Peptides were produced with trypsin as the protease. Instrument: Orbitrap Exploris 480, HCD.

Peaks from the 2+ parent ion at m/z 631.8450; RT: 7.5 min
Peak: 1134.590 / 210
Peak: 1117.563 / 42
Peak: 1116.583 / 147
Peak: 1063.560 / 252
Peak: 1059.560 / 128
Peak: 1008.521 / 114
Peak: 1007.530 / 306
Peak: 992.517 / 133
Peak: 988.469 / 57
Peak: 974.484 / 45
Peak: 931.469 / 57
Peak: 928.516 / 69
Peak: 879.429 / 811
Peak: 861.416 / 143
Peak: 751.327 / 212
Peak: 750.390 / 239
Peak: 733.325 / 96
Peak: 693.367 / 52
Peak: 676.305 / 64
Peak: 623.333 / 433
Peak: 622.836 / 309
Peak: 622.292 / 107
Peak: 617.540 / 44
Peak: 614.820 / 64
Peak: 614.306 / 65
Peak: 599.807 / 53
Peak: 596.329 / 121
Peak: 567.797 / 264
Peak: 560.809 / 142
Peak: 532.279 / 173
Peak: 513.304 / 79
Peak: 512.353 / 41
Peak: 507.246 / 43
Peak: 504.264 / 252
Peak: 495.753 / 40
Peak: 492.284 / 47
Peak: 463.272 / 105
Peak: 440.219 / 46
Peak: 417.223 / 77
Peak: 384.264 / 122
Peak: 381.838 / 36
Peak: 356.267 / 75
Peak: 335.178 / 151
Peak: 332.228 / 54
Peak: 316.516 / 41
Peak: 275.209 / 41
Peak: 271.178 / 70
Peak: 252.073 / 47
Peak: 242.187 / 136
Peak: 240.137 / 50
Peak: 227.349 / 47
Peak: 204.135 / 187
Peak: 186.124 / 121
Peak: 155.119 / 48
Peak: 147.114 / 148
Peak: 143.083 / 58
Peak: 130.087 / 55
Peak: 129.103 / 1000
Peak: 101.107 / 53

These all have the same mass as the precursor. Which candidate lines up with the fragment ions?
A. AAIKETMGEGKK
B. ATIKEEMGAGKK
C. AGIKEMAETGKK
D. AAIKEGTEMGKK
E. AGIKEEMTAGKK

Option D.

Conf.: firm, 99%
Peak annotations:
* 101.107 = K immonium
* 129.103 = y(1)-H2O
* 130.087 = y(1)-NH3
* 143.083 = b(2)
* 147.114 = y(1)
* 186.124 = int(GK)
* 242.187 = int(IK)
* 275.209 = y(2)
* 332.228 = y(3)
* 356.267 = a(4)
* 384.264 = b(4)
* 440.219 = y(8)²⁺
* 463.272 = y(4)
* 495.753 = y(9)-NH3²⁺
* 504.264 = y(9)²⁺
* 513.304 = b(5)
* 560.809 = y(10)²⁺
* 596.329 = y(11)²⁺
* 622.836 = precursor-H2O²⁺
* 623.333 = precursor-NH3²⁺
* 693.367 = y(6)
* 750.390 = y(7)
* 861.416 = y(8)-H2O
* 879.429 = y(8)
* 931.469 = b(9)
* 988.469 = b(10)
* 1007.530 = y(9)
* 1116.583 = b(11)